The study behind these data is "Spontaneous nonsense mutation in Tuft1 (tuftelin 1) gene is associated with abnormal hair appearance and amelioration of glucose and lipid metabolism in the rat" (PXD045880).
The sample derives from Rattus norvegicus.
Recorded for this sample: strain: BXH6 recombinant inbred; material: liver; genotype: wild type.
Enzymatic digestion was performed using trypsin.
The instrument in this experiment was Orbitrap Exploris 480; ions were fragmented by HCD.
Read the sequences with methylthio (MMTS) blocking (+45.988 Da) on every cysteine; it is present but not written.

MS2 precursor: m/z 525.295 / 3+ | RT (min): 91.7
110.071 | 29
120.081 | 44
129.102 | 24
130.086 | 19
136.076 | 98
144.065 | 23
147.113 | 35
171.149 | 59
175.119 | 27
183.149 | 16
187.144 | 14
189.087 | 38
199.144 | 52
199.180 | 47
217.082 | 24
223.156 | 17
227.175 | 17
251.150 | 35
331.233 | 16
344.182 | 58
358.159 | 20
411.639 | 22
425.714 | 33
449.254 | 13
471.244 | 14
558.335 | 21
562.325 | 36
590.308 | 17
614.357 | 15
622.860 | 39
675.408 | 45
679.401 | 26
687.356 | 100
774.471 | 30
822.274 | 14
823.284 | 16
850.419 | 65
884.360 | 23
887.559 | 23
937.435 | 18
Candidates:
  DTIEDILVLHLHR	confident
Modified residues: none; Molecular formula: C70H116N20O21; Monoisotopic mass: 1572.8624 Da; Intensity explained: 34%; Protein match: Type II inositol 1,4,5-trisphosphate 5-phosphatase (Inpp5b, D4A2N2); Organism: Rattus norvegicus; Stretches of unproven order: D1-T2, D5-I6, H10-H12
Assigned peaks:
- y1 +R, 175.12
- y4 +HLH, 562.33
- y5 +L, 675.41
- y6 +V, 774.47
- y7 +L, 887.56
- y9(2+) +DI, 558.34
- y10(2+) +E, 622.86
- y11(2+) +I, 679.40
- b2 +DT, 217.08
- a2, 189.09
- TIE internal, 344.18
- IED internal, 358.16
- IEDI internal, 471.24
- immonium H, 110.07